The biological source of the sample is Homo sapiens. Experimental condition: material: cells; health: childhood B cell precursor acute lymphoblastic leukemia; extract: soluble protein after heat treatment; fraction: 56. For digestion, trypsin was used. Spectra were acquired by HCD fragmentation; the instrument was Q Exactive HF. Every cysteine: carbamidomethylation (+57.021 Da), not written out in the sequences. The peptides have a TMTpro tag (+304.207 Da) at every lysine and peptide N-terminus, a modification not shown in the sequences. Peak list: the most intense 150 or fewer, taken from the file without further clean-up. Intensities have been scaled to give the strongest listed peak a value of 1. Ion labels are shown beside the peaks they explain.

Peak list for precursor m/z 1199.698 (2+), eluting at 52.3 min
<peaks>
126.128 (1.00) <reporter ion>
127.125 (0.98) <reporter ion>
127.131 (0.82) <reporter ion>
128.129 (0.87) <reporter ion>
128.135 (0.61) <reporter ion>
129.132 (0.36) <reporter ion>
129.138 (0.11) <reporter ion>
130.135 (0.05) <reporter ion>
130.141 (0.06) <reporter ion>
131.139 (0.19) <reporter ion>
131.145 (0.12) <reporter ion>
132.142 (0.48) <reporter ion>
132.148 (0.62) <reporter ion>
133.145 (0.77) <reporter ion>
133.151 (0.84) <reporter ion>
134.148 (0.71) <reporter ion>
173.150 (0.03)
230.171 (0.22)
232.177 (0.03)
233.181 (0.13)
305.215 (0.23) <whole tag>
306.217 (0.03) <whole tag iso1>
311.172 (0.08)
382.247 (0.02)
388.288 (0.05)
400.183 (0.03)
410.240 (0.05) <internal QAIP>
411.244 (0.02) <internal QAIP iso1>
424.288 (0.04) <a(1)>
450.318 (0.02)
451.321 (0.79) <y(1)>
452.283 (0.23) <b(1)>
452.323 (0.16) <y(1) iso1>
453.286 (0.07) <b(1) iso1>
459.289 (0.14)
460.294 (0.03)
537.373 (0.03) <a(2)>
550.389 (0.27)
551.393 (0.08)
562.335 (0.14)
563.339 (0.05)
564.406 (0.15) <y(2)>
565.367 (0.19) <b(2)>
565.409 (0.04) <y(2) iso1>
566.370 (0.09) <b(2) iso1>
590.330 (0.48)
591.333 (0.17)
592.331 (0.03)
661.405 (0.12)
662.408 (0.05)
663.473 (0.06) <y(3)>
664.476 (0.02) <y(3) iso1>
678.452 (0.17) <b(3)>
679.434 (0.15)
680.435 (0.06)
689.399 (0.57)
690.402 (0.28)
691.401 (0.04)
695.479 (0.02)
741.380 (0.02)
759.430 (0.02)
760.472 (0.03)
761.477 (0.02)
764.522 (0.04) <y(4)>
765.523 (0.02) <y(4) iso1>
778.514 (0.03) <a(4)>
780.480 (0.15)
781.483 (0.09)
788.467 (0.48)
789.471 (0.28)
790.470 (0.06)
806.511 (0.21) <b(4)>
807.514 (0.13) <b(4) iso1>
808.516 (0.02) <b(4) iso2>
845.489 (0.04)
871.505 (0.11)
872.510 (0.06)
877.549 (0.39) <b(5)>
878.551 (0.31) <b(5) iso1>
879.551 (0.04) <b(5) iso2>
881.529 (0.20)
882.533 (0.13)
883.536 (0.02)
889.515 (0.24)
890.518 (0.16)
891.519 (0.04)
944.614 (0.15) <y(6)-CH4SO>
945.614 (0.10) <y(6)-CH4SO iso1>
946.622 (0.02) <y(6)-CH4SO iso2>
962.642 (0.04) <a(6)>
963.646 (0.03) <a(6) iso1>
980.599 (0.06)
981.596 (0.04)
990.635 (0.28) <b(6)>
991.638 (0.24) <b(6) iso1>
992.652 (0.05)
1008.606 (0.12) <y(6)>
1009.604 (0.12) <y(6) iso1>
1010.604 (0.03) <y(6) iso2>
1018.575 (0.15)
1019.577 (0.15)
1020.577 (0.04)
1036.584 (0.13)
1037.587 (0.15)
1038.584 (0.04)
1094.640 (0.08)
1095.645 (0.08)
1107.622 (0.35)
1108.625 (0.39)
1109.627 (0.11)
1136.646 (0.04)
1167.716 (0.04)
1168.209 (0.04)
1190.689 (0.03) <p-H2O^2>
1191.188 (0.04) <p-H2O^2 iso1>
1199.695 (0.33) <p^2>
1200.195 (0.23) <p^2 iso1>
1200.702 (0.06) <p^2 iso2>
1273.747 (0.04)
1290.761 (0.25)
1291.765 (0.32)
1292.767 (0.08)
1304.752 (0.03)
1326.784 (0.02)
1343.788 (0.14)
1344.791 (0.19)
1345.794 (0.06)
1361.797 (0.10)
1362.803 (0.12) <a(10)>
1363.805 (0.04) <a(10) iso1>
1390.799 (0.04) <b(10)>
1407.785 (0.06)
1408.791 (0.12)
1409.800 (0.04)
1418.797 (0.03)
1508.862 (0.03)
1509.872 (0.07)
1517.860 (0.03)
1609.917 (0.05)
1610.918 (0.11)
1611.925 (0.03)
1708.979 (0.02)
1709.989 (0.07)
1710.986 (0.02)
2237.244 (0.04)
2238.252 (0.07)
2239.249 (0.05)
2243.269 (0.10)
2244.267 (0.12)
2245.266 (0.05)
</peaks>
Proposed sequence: FILQAIPSSQ[Deamidated]PM[Oxidation]TVLK
Chance of being right: 0.90
Modifications: deamidation on Q10 and oxidation on M12 | Calculated monoisotopic mass: 2397.3839 Da | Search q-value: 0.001 | Measured neutral mass: 2397.381 Da | Order not fixed by the main ion series: P7-Q10, P11-M12
Likely interfering peptide: PGMVVTFAPVNVTTEVK/2 at m/z 1199.19, with 459.289 (b(2)); 550.389 (y(2)); 590.330 (b(3)); 679.434 (y(3)); 689.399 (b(4)); 780.480 (y(4)); 788.467 (b(5)); 881.529 (y(5)); 889.515 (b(6)); 980.599 (y(6)); 1036.584 (b(7)); 1094.640 (y(7)); 1107.622 (b(8)); 1290.761 (y(9)); 1361.797 (y(10)); 1508.862 (y(11)); 1609.917 (y(12)); 1708.979 (y(13))